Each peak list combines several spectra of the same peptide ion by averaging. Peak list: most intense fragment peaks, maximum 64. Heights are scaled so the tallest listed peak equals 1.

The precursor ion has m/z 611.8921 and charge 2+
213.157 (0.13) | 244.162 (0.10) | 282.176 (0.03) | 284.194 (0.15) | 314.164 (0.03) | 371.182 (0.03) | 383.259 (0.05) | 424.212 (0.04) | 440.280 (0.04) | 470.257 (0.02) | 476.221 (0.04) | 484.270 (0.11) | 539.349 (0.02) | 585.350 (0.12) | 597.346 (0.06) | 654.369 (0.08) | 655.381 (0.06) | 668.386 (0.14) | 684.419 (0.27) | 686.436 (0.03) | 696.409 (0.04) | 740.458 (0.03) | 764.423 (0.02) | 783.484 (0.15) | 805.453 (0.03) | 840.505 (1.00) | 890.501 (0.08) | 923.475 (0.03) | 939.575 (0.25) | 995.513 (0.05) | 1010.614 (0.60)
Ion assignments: 213.157 = b2, 244.162 = y2, 284.194 = b3, 314.164 = int(VVD), 371.182 = int(GVVD), 383.259 = b4, 440.280 = b5, 539.349 = b6, 585.350 = y5, 684.419 = y6, 783.484 = y7, 840.505 = y8, 939.575 = y9, 1010.614 = y10
Call: LVAVGVVDILPK 99%
Modified residues: none

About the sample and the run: Sample source (organism): Zea mays. These are CID spectra.